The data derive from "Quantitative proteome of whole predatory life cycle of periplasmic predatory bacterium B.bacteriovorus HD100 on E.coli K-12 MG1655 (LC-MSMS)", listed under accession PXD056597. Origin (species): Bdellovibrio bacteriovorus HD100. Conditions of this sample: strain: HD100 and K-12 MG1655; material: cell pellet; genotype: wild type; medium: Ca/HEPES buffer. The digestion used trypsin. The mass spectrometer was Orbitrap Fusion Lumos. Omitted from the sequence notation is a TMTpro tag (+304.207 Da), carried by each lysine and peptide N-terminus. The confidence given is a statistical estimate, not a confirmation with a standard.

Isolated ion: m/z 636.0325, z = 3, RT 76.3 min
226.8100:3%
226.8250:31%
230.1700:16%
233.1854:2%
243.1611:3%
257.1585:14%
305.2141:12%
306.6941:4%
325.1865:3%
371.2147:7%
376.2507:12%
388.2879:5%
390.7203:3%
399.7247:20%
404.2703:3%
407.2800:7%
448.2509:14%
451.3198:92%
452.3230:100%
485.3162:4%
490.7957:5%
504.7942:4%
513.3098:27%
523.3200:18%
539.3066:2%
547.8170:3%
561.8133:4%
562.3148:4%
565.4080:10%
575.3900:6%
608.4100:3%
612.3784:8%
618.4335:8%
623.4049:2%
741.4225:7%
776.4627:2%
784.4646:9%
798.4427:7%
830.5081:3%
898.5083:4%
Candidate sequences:
- AHVEGPLNFWK [0.99]
Modifications: only the fixed ones; Monoisotopic mass: 1905.0758 Da; Cleavages seen: 9 of 10; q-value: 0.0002; Source protein: Translocation and assembly module TamB C-terminal domain-containing protein (Bd2494, Q6MKB2); Residues whose order the peaks leave open: F9-W10
Matched peaks:
226.8100:3% [?]
226.8250:31% [?]
230.1700:16% [?]
233.1854:2% [?]
243.1611:3% [?]
257.1585:14% [b2²⁺]
305.2141:12% [cleaved tag]
306.6941:4% [b3²⁺]
325.1865:3% [int(PLN)]
371.2147:7% [b4²⁺]
376.2507:12% [b1]
388.2879:5% [?]
390.7203:3% [b5-H2O²⁺]
399.7247:20% [b5²⁺]
404.2703:3% [?]
407.2800:7% [?]
448.2509:14% [b6²⁺]
451.3198:92% [y1]
452.3230:100% [?]
485.3162:4% [a2]
490.7957:5% [?]
504.7942:4% [b7²⁺]
513.3098:27% [b2]
523.3200:18% [?]
539.3066:2% [?]
547.8170:3% [?]
561.8133:4% [b8²⁺]
562.3148:4% [b8²⁺ 13C]
565.4080:10% [?]
575.3900:6% [?]
608.4100:3% [?]
612.3784:8% [b3]
618.4335:8% [?]
623.4049:2% [?]
741.4225:7% [b4]
776.4627:2% [?]
784.4646:9% [y3]
798.4427:7% [b5]
830.5081:3% [?]
898.5083:4% [y4]